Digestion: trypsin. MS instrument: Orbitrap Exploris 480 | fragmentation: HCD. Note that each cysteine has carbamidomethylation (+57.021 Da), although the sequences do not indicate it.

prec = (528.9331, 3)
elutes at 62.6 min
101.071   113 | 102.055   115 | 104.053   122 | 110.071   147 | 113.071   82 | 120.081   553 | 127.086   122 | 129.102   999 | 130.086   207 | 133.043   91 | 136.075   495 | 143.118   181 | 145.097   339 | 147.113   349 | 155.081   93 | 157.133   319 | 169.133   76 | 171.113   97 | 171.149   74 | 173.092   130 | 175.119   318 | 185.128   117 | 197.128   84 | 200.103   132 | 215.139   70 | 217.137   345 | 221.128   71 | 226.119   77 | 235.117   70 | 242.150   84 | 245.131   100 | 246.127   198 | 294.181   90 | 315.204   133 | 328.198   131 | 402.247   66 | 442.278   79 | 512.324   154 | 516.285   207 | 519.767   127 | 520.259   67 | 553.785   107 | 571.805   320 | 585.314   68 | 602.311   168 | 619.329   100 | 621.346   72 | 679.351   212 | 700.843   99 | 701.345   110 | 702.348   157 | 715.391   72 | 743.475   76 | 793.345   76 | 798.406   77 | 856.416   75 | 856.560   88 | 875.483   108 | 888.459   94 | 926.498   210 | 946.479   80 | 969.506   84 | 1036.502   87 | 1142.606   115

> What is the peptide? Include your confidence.
CIFKDELYNNIR
Assignment confidence: 99%
Runners-up: n/a

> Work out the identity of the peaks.
120.081 = immonium F, 136.075 = immonium Y, 175.119 = y1, 679.351 = y5, 516.285 = y4, 246.127 = a2, 102.055 = immonium E, 133.043 = a1, 1036.502 = y8, 793.345 = b6, 402.247 = y3

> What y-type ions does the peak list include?
y1, y3, y4, y5 and y8.

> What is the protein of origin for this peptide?
Flavodoxin family protein (DWZ95_19040, A0A415N0K2, Bacteroides intestinalis), residues 59 to 70; number of other genes with the same peptide: 1.

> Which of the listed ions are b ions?
b6.